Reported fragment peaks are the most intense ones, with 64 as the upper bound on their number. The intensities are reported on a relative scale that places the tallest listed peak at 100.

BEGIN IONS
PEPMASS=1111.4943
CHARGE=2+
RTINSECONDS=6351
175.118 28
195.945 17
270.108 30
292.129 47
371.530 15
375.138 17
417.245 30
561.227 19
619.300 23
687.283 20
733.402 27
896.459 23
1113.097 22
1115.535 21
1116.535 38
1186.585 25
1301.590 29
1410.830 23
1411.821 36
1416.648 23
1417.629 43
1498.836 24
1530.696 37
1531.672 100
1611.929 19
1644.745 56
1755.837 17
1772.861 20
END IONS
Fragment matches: {"175.118": "y1", "270.108": "b3-18", "292.129": "internal AGY", "417.245": "y3", "561.227": "b5-18", "619.300": "y5", "1115.535": "y9", "1186.585": "y10", "1301.590": "y11", "1416.648": "y12", "1530.696": "y13"}
Candidate sequences:
- ASEYQLNDS(fo)AGYYLSDLER (0.40)
Observed mass: 2220.974 Da

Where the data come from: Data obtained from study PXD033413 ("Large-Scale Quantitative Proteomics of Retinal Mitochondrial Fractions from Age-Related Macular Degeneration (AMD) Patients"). The sample is from Homo sapiens. Recorded for this sample: material: retinal pigment epithelium, organelle-enriched fraction; clinical group: early AMD (Minnesota Grading System stage 2). Protein cleavage by trypsin. MS/MS acquired on Orbitrap Fusion Lumos.